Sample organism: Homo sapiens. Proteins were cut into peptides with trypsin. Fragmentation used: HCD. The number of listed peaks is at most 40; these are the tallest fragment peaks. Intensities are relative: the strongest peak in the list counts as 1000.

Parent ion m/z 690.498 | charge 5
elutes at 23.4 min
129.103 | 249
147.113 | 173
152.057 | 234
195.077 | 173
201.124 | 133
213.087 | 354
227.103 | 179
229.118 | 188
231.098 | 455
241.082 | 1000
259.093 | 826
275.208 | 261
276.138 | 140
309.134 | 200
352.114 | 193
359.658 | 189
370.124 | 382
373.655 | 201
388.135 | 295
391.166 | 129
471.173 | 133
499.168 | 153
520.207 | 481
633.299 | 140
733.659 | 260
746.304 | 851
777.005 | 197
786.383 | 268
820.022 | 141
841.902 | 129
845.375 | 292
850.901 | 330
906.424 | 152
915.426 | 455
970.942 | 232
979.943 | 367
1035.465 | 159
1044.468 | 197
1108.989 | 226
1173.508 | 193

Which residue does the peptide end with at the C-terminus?
Lysine [K].

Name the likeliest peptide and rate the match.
{"M[Oxidation]KDEPEVEEEEEEEEEEEKEKEEHEKK": "secure, 99%"}

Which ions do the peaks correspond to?
y1-H2O	129.103
y1	147.113
internal EV-CO	201.124
internal EP	227.103
internal EV	229.118
internal EE-CO	231.098
internal EE-H2O	241.082
internal EE	259.093
y2	275.208
b2	276.138
b5 2+	309.134
internal EEE-H2O	370.124
b6 2+	373.655
internal EEE	388.135
b3	391.166
internal DEPE	471.173
b4	520.207
b6	746.304
y12 2+	786.383
y13-H2O 2+	841.902
b7	845.375
y13 2+	850.901
y14-H2O 2+	906.424
y14 2+	915.426
y15-H2O 2+	970.942
y15 2+	979.943
y16-H2O 2+	1035.465
y16 2+	1044.468
y17 2+	1108.989
y18 2+	1173.508